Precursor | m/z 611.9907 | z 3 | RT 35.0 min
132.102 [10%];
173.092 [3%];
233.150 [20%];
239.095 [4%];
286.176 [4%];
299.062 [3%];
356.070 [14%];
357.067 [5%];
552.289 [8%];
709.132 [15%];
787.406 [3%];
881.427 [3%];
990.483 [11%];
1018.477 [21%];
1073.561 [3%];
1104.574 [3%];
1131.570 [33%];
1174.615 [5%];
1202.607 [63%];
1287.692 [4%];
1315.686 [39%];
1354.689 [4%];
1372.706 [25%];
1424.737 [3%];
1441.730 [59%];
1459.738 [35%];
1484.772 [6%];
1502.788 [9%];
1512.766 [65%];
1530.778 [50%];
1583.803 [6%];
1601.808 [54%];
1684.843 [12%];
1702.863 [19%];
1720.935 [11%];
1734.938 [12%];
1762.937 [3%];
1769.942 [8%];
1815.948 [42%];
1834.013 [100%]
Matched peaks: 132.102: y1; 173.092: internal AT; 233.150: y2; 286.176: y3-H2O; 552.289: b6; 881.427: b10; 990.483: a11; 1018.477: b11; 1131.570: b12; 1174.615: a13; 1202.607: b13; 1287.692: a14; 1315.686: b14; 1354.689: b15-H2O; 1372.706: b15; 1441.730: b16-H2O; 1459.738: b16; 1502.788: a17; 1512.766: b17-H2O; 1530.778: b17; 1583.803: b18-H2O; 1601.808: b18; 1684.843: b19-H2O; 1702.863: b19
Putative peptide: SPRGPGQGSGHLAIGSAATL 99%
Modified residues: none; Mass error: +0.5 ppm; Intensity explained: 71%; Bond coverage: 11 of 19; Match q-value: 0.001

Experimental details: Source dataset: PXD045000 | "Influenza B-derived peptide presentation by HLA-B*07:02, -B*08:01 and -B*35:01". The biological source of the sample is Homo sapiens. Conditions of this sample: strain: C1R.B*07:02; material: B-lymphoblastoid cells; genotype: transfected with HLA-B*07:02; treatment: uninfected; extract: HLA class I peptides immunopurified with W6/32 antibody; fraction: pool 6. The peptides were measured without protease digestion. The spectra were recorded on Q Exactive.